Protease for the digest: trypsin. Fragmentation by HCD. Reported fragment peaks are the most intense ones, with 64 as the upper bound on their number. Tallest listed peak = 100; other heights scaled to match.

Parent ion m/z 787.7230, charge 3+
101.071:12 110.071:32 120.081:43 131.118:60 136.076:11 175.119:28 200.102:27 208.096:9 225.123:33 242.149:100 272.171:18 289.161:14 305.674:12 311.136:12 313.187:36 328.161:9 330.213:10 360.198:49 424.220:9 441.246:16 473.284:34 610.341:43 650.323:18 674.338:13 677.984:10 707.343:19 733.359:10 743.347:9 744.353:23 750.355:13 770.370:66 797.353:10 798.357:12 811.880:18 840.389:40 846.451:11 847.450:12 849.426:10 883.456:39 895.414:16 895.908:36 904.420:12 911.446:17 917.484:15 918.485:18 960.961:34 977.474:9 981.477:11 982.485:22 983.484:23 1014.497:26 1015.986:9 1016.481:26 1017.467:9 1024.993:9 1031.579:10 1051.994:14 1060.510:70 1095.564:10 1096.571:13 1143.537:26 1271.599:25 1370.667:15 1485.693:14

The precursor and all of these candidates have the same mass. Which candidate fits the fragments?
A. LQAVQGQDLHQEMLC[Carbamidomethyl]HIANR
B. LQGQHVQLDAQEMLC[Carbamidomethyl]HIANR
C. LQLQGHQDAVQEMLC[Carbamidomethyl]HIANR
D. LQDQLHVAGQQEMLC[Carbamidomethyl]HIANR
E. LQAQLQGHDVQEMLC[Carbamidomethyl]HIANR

(E)
Matching the b and y ions to the spectrum gives 16 for A, 14 for B, 15 for C, 14 for D and 24 for E.

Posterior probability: 0.99
Fragment assignments:
101.071: immonium Q
110.071: immonium H
175.119: y1
200.102: QA internal
225.123: b2-NH3
242.149: b2
289.161: y2
305.674: y5(2+)
313.187: b3
328.161: QAQ internal
360.198: y3
424.220: b4-NH3
441.246: b4
473.284: y4
610.341: y5
674.338: b12(2+)
707.343: y18(3+)
743.347: y12(2+)
770.370: y6
811.880: y13(2+)
840.389: y14(2+)
883.456: y7
895.414: y15-H2O(2+)
895.908: y15-NH3(2+)
904.420: y15(2+)
960.961: y16(2+)
1014.497: y8
1015.986: y17-H2O(2+)
1016.481: y17-NH3(2+)
1024.993: y17(2+)
1051.994: y18-NH3(2+)
1060.510: y18(2+)
1143.537: y9
1271.599: y10
1370.667: y11
1485.693: y12